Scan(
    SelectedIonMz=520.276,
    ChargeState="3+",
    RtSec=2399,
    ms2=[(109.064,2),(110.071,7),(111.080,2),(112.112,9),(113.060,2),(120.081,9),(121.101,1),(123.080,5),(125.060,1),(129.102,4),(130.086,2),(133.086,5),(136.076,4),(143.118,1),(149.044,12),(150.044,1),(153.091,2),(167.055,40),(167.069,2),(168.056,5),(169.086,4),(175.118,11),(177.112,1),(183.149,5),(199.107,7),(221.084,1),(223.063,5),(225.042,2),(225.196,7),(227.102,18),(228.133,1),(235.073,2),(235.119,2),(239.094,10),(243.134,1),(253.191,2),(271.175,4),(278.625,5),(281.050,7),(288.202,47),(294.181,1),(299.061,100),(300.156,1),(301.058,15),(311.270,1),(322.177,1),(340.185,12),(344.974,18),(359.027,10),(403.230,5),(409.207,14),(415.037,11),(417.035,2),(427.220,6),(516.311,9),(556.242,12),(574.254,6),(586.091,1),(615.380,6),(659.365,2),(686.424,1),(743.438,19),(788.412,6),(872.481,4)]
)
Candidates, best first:
#1 (+26)-AEISM(ox)LEGAVLDIR (0.85)
PTMs: an acetaldehyde adduct on the N-terminus and oxidation on M5
Share of listed intensity explained: 35%
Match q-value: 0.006
Source protein: Glutathione S-transferase class-mu 26 kDa isozyme (P08515)
Protein positions: 90-103
Organism: Schistosoma japonicum
Order taken from the database: A1-E2
Peak labels: 175.12: y1, 288.20: y2, 403.23: y3, 516.31: y4, 615.38: y5, 686.42: y6, 743.44: y7, 872.48: y8, 227.10: b2, 340.19: b3, 427.22: b4, 574.25: b5, 271.18: y2-17, 322.18: b3-18, 409.21: b4-18, 556.24: b5-18, 199.11: a2, 228.13: GAV internal, 300.16: LEG internal

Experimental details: The sample was taken from Saccharomyces cerevisiae. Recorded for this sample: material: purified Dot1p protein (gel band). The peptides come from proteins digested with trypsin. Which instrument? Q Exactive HF.